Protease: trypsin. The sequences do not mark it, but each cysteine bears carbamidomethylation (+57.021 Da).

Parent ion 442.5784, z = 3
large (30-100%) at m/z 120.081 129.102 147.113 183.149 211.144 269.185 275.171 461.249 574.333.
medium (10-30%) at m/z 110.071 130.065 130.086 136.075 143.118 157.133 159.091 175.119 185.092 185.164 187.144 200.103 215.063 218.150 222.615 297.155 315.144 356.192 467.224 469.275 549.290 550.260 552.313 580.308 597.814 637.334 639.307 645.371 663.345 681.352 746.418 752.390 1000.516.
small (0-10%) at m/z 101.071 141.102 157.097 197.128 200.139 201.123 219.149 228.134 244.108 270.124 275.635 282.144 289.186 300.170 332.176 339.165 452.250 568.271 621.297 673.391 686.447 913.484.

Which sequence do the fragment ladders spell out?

The precursor at m/z 442.5784, charge 3+, has a neutral mass of 1324.713 Da.

y series from the C-terminal end, starting value H2O + H+ (19.018):
y1 147.113: +128.095 = K
y2 218.150: +71.037 = A
y3 275.171: +57.021 = G
y4 461.249: +186.078 = W
y5 574.333: +113.084 = L/I
y6 645.371: +71.038 = A
y7 746.418: +101.047 = T
Spacing between the final y ion and MH+: 579.30 = an unresolved gap

b series, N-terminal residue first, counted from a proton (1.007):
b2 211.144: +210.137 = possibly L/I + P
b? 452.250: +241.106 = an unresolved gap
b? 580.308: +128.058 = Q
b? 681.352: +101.044 = T
b? 752.390: +71.038 = A

Reading, N- to C-terminus: [gap 210.137][gap 241.106]QTALWGAK (unresolved stretches are given as masses). Read L as L or I.

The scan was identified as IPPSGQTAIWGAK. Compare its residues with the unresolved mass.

210.137: IP, 210.137 by calculation
241.106: PSG, 241.106 by calculation
The peptide's calculated mass is 1324.714 Da.

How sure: very strong
Peak labels:
147.11 y1 +K
218.15 y2 +A
275.17 y3 +G
461.25 y4 +W
574.33 y5 +I
645.37 y6 +A
746.42 y7 +T
211.14 b2 +IP
452.25 b5 +PSG
580.31 b6 +Q
681.35 b7 +T
752.39 b8 +A
129.10 y1-H2O
130.09 y1-NH3
200.14 y2-H2O
201.12 y2-NH3
222.62 y4-NH3++
913.48 y9-H2O
1000.52 y10-H2O
549.29 y11-H2O++
597.81 y12-H2O++
663.35 b7-H2O
183.15 a2
552.31 a6
157.10 int(PS-CO)
185.09 int(PS)
244.11 int(WG)
282.14 int(PPS)
300.17 int(IW)
315.14 int(WGA)
339.17 int(PPSG)
467.22 int(PPSGQ)
568.27 int(PPSGQT)
101.07 imm(Q)
159.09 imm(W)